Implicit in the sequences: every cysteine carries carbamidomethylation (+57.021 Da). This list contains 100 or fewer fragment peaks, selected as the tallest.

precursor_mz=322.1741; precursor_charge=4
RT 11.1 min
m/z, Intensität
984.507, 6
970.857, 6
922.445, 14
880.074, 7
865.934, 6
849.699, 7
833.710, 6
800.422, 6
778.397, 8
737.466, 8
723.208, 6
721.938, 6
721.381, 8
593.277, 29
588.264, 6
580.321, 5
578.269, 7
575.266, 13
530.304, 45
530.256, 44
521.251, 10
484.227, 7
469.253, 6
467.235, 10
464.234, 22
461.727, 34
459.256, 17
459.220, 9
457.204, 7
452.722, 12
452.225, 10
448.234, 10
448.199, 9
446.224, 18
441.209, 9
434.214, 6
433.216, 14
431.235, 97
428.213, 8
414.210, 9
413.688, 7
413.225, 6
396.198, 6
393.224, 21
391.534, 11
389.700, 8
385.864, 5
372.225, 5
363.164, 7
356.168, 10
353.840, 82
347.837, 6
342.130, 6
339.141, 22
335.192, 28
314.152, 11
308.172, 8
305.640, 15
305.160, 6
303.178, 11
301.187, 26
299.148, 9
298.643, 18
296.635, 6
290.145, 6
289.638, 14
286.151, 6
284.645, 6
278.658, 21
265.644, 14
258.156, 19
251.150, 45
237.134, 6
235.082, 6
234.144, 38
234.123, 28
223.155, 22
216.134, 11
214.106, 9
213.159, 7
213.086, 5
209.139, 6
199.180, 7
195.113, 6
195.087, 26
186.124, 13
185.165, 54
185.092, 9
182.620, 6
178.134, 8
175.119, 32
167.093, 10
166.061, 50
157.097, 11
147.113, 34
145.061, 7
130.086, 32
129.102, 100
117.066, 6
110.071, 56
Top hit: LIHGSGKEETSK, 0.99
Theoretical neutral mass: 1284.6674 Da
Precursor mass error: -0.1 ppm
Order not fixed by the main ion series: G6-K7
Annotation:
m/z 110.071: immonium H
m/z 129.102: y1-H2O
m/z 130.086: y1-NH3
m/z 147.113: y1
m/z 182.620: b3 2+
m/z 199.180: a2
m/z 216.134: y2-H2O
m/z 234.144: y2
m/z 308.172: int(IHG)
m/z 335.192: y3
m/z 339.141: int(HGSG)
m/z 353.840: y10 3+
m/z 389.700: y7 2+
m/z 391.534: y11 3+
m/z 433.216: y8 2+
m/z 446.224: y4-H2O
m/z 452.722: y9-H2O 2+
m/z 461.727: y9 2+
m/z 464.234: y4
m/z 521.251: y10-H2O 2+
m/z 530.256: y10 2+
m/z 575.266: y5-H2O
m/z 593.277: y5
m/z 778.397: y7
m/z 922.445: y9

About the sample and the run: Sampled organism(s): Homo sapiens. Conditions of this sample: clinical group: histologically normal; time: adult; material: platelets; extract: SDS-PAGE gel protein fractionation; method: gel fractionation, LTQ Orbitrap Elite; fraction: 17. The enzyme used for digestion was trypsin. How were the ions fragmented? By HCD.